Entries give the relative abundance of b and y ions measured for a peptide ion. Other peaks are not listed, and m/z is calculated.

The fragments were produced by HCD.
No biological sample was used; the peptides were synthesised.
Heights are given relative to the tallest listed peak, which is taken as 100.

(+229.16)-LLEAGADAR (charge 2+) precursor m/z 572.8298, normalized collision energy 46
<pre>
175.119 ... 35% (y1+)
246.156 ... 100% (y2+)
343.254 ... 29% (b1+)
361.183 ... 2% (y3+)
456.338 ... 15% (b2+)
489.242 ... 2% (y5+)
560.279 ... 7% (y6+)
585.381 ... 21% (b3+)
656.418 ... 7% (b4+)
689.321 ... 2% (y7+)
713.440 ... 12% (b5+)
784.477 ... 2% (b6+)
802.405 ... 3% (y8+)
899.504 ... 5% (b7+)
</pre>

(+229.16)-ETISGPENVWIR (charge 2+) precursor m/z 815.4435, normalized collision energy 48
<pre>
175.119 ... 83% (y1+)
288.203 ... 14% (y2+)
359.213 ... 100% (b1+)
460.260 ... 89% (b2+)
474.282 ... 9% (y3+)
573.351 ... 45% (y4+)
660.377 ... 36% (b4+)
687.394 ... 11% (y5+)
717.398 ... 54% (b5+)
913.489 ... 3% (y7+)
943.493 ... 18% (b7+)
970.510 ... 7% (y8+)
1057.542 ... 16% (y9+)
</pre>

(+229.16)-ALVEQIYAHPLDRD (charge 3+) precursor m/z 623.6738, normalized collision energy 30
<pre>
290.146 ... 11% (y2+)
301.207 ... 2% (b1+)
308.158 ... 3% (y5++)
376.688 ... 18% (y6++)
405.173 ... 2% (y3+)
412.206 ... 5% (y7++)
414.291 ... 6% (b2+)
493.738 ... 9% (y8++)
513.360 ... 18% (b3+)
518.257 ... 3% (y4+)
550.280 ... 4% (y9++)
615.310 ... 100% (y5+)
627.856 ... 18% (b9++)
642.402 ... 21% (b4+)
732.924 ... 1% (b11++)
752.369 ... 29% (y6+)
770.461 ... 51% (b5+)
790.438 ... 5% (b12++)
823.406 ... 25% (y7+)
883.545 ... 30% (b6+)
986.469 ... 22% (y8+)
1046.608 ... 8% (b7+)
1099.553 ... 3% (y9+)
1117.646 ... 20% (b8+)
</pre>